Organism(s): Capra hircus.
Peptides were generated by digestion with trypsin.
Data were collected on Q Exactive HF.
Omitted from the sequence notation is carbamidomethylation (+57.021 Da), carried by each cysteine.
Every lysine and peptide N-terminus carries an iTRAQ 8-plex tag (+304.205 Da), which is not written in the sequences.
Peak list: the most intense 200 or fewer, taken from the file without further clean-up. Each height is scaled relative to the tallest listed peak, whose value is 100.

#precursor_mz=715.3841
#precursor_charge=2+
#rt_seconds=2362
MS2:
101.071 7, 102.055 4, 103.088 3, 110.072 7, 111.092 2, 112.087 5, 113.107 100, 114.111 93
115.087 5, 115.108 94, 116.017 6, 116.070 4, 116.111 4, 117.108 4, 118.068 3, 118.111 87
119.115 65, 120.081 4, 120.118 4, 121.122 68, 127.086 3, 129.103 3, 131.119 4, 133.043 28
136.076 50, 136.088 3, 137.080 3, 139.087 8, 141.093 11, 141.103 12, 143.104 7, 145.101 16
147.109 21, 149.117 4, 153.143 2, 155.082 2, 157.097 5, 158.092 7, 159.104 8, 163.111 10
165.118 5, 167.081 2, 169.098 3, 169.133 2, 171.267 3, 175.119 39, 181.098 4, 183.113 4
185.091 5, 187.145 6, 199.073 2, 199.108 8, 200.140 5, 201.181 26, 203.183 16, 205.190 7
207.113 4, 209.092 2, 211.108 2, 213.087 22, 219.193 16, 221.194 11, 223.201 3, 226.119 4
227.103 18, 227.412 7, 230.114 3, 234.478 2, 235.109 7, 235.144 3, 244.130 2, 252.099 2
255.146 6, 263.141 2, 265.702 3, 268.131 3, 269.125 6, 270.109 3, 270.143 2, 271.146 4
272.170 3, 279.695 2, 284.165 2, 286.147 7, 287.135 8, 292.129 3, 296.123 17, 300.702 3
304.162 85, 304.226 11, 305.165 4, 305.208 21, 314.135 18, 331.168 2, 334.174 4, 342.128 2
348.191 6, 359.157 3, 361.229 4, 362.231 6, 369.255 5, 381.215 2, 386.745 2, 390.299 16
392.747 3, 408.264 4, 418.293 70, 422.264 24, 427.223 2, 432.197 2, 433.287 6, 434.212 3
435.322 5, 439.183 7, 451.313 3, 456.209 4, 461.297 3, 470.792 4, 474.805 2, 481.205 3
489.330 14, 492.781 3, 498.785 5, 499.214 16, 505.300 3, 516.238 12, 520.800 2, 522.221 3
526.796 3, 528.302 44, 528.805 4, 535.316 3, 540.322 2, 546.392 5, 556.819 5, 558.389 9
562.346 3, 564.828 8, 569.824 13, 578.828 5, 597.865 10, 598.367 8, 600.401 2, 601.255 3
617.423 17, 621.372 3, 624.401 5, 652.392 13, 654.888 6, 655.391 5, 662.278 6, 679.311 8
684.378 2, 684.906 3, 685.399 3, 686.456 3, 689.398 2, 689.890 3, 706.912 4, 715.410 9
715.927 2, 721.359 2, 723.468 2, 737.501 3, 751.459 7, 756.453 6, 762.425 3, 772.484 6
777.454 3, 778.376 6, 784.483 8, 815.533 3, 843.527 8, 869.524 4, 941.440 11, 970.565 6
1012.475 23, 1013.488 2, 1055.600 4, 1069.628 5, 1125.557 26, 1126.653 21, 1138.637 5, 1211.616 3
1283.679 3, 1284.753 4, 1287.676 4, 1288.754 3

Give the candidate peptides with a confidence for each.
IAYVYPDER (secure)

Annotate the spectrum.
175.12 = y1; 304.16 = y2; 516.24 = y4; 679.31 = y5; 778.38 = y6; 941.44 = y7; 1012.48 = y8; 418.29 = b1; 489.33 = b2; 652.39 = b3; 751.46 = b4; 158.09 = y1-NH3; 286.15 = y2-H2O; 287.14 = y2-NH3; 499.21 = y4-NH3; 662.28 = y5-NH3; 390.30 = a1; 624.40 = a3; 723.47 = a4; 334.17 = int. AYV; 342.13 = int. PDE; 102.06 = imm(E); 112.09 = imm(R-NH3); 136.08 = imm(Y); 113.11 = tag reporter; 114.11 = tag reporter; 115.11 = tag reporter; 116.11 = tag reporter; 117.11 = tag reporter; 118.11 = tag reporter; 119.12 = tag reporter; 120.12 = tag reporter; 121.12 = tag reporter; 137.08 = imm(Y)+i; 305.17 = y2+i

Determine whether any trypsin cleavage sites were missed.
There are none.